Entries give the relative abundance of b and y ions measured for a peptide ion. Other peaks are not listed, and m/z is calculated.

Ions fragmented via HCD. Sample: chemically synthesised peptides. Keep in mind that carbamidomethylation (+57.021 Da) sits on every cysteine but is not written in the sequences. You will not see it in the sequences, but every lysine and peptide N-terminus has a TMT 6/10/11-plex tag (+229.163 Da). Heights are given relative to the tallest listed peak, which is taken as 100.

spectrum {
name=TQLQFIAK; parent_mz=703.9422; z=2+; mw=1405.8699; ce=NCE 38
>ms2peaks
331.218=76 b1
376.276=88 y1
447.313=100 y2
459.276=93 b2
560.397=51 y3
572.361=51 b3
700.419=84 b4
707.465=56 y4
835.524=33 y5
847.488=63 b5
948.608=20 y6
960.572=32 b6
1031.609=14 b7
1076.667=10 y7
}

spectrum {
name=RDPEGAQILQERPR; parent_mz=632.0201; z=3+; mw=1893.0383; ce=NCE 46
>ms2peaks
175.119=100 y1
193.639=14 b1(2+)
214.640=5 y3(2+)
251.153=25 b2(2+)
272.172=40 y2
364.200=14 b4(2+)
386.271=14 b1
392.711=14 b5(2+)
428.230=11 b6(2+)
492.259=39 b7(2+)
501.298=25 b2
548.801=6 b8(2+)
557.315=3 y4
584.333=6 y10(2+)
685.374=9 y5
697.381=9 y12(2+)
727.394=7 b4
784.415=9 b5
798.458=10 y6
855.452=15 b6
911.542=3 y7
983.511=19 b7
}

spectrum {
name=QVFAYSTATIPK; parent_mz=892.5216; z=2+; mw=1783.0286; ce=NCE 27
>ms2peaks
358.229=19 b1
376.276=22 y1
457.297=18 b2
473.328=100 y2
586.413=6 y3
604.366=12 b3
675.403=14 b4
687.460=8 y4
758.497=4 y5
838.466=10 b5
925.498=6 b6
946.577=8 y7
1026.546=3 b7
1097.583=4 b8
1109.640=4 y8
1198.631=7 b9
1311.715=4 b10
1327.746=4 y10
}

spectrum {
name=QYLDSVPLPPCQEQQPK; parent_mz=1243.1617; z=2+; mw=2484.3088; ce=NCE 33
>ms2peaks
358.229=19 b1
376.276=7 y1
473.328=80 y2
521.292=20 b2
601.387=10 y3
634.376=19 b3
670.845=30 y9(2+)
729.446=11 y4
749.403=65 b4
775.914=3 y11(2+)
836.435=63 b5
858.488=6 y5
935.504=100 b6
986.547=3 y6
1032.556=13 b7
1145.640=64 b8
1242.693=18 b9
1340.683=78 y9
1550.820=38 y11
1736.920=3 y13
}

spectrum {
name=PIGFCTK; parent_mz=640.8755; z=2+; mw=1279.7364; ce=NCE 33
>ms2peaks
327.223=4 b1
376.276=49 y1
440.307=85 b2
477.323=32 y2
497.328=36 b3
637.354=54 y3
644.397=35 b4
784.422=32 y4
804.428=15 b5
841.444=100 y5
905.475=10 b6
954.528=23 y6
}

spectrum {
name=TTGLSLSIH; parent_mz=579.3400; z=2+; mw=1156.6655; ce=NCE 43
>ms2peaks
156.077=100 y1
269.161=4 y2
331.218=7 b1
356.193=1 y3
432.266=4 b2
489.287=17 b3
602.371=24 b4
689.403=37 b5
802.487=12 b6
889.519=10 b7
}

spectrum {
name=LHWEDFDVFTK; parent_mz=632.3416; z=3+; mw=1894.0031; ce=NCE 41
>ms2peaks
240.660=5 b2(2+)
333.700=20 b3(2+)
343.254=40 b1
376.276=45 y1
398.221=27 b4(2+)
455.735=62 b5(2+)
477.323=69 y2
480.313=100 b2
529.269=3 b6(2+)
586.782=27 b7(2+)
624.392=56 y3
666.393=15 b3
723.460=13 y4
795.435=8 b4
838.487=10 y5
910.462=15 b5
985.556=2 y6
1057.530=2 b6
1100.583=2 y7
1172.557=12 b7
}

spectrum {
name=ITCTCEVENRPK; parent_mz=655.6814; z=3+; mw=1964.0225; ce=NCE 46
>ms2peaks
237.168=4 y2(2+)
343.254=37 b1
372.240=17 y4(2+)
376.276=34 y1
444.302=26 b2
473.328=100 y2
486.295=9 y6(2+)
604.333=26 b3
629.430=2 y3
630.832=2 y8(2+)
681.356=5 y9(2+)
705.380=20 b4
743.473=10 y4
761.371=4 y10(2+)
811.895=4 y11(2+)
865.411=15 b5
872.515=7 y5
971.584=8 y6
994.453=20 b6
1093.522=4 b7
1100.626=6 y7
1222.565=3 b8
1260.657=9 y8
1336.607=3 b9
1361.704=6 y9
1521.735=2 y10
1622.783=2 y11
}

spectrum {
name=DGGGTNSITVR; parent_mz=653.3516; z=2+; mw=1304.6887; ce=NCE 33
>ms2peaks
175.119=90 y1
274.187=11 y2
345.197=57 b1
375.235=10 y3
402.219=10 b2
459.240=11 b3
488.319=6 y4
516.262=9 b4
575.351=8 y5
617.309=10 b5
689.394=7 y6
731.352=30 b6
818.384=67 b7
847.463=7 y8
904.485=13 y9
931.468=33 b8
961.506=100 y10
1032.516=37 b9
1131.584=29 b10
}

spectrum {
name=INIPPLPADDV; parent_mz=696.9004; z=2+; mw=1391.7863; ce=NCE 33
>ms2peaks
118.086=2 y1
233.113=5 y2
343.254=7 b1
348.140=5 y3
419.177=3 y4
457.297=32 b2
516.230=75 y5
570.381=100 b3
667.434=10 b4
764.487=3 b5
823.420=21 y8
877.571=82 b6
1045.661=3 b8
}